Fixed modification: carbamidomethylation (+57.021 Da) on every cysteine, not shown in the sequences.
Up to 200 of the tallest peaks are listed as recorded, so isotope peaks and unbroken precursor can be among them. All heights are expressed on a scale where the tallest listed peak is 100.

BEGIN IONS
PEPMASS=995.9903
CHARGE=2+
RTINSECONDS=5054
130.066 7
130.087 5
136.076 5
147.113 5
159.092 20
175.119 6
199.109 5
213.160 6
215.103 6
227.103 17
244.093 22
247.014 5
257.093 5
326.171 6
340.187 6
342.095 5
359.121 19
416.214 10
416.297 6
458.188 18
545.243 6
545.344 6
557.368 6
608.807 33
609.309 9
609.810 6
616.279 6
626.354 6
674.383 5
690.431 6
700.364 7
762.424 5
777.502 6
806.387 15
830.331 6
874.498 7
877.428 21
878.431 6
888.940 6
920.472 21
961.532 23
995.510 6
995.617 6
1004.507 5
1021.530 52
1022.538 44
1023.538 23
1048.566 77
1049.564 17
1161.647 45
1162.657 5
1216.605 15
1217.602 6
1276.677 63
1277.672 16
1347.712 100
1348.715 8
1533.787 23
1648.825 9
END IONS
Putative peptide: VDQDWADISSSLEEIRK
Estimated probability: 0.99
Runners-up: none
Calculated monoisotopic mass: 1989.9643 Da
Error: +0.9 ppm
Explained intensity: 56%
Backbone bonds with an ion: 13 of 16
Protein: Peptidase M16C associated domain-containing protein (KK1_033364, A0A151RRD0)
Order not fixed by the main ion series: V1-D2, S11-L12, I15-R16
Annotated peaks: 130.087 y1-NH3, 147.113 y1, 159.092 Imm-W, 215.103 b2, 244.093 int(DQ), 359.121 int(DQD), 416.297 y3, 458.188 b4, 545.344 y4, 674.383 y5, 830.331 b7, 874.498 y7, 888.940 y15^2, 961.532 y8, 1048.566 y9, 1049.564 y9 M+1, 1161.647 y10, 1162.657 y10 M+1, 1276.677 y11, 1277.672 y11 M+1, 1347.712 y12, 1348.715 y12 M+1, 1533.787 y13, 1648.825 y14

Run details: In terms of species, the sample is from Cajanus cajan. Sample conditions: material: leaf. The enzyme used for digestion was trypsin. The spectra were recorded on Q Exactive HF.